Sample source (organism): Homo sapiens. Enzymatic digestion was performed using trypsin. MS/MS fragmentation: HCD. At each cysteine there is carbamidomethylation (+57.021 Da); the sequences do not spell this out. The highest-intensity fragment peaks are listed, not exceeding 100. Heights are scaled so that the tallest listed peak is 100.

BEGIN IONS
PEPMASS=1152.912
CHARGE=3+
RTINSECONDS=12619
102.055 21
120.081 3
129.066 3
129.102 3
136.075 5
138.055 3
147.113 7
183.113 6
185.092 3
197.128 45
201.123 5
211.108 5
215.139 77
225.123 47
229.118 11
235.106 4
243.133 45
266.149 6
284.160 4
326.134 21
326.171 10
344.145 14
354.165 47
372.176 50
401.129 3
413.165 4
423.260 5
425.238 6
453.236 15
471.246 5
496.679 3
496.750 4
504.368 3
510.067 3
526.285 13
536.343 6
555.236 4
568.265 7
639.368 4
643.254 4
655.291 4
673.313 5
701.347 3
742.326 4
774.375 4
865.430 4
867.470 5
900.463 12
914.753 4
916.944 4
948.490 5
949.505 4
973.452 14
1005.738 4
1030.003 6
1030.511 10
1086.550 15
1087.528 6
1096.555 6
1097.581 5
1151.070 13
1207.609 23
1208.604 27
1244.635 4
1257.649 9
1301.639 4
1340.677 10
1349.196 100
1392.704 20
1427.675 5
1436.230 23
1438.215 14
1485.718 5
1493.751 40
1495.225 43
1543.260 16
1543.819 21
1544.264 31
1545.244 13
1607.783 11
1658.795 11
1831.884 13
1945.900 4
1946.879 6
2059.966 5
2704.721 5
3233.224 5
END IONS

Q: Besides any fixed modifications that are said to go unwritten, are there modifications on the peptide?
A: No reportable modification.

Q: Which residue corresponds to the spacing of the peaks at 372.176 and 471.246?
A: Subtraction gives 99.070, which matches the residue mass of valine (V) (99.068).

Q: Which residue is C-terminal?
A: Lysine, i.e. K.

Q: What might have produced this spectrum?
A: EIEVDSSPSVLEILDTAGTEQFASMRDLYIK
Probability correct: 99%
Close rivals: n/a

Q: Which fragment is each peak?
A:
a1 102.055
imm. F 120.081
int AG 129.066
y1-H2O 129.102
imm. Y 136.075
y1 147.113
int SP 185.092
int EV-CO 201.123
int EV-H2O 211.108
a2 215.139
b2-H2O 225.123
int EV 229.118
b2 243.133
int PSV-H2O 266.149
int PSV 284.160
int EVD-H2O 326.134
int EVD 344.145
b3-H2O 354.165
b3 372.176
y3 423.260
b4-H2O 453.236
b4 471.246
int PSVLE 526.285
y4 536.343
b5-H2O 568.265
int PSVLEI 639.368
b6-H2O 655.291
b6 673.313
b7-H2O 742.326
y15++ 865.430
y17++ 973.452
y18++ 1030.003
y18++ M+1 1030.511
y19++ 1086.550
y20++ 1151.070
y21++ 1207.609
y24-NH3++ 1340.677
y24++ 1349.196
y25++ 1392.704
y26++ 1436.230
y27++ 1493.751
y28++ 1543.260
y29++ 1607.783
y14 1658.795
y17 1945.900

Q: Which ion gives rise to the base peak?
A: It is y24++ at m/z 1349.196: the last 24 residues (PSVLEILDTAGTEQFASMRDLYIK), charge 2+.

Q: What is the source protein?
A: Ras-related protein Rap-2a (RAP2A, P10114), residues 43 to 73 (other genes whose proteins hold it: 2).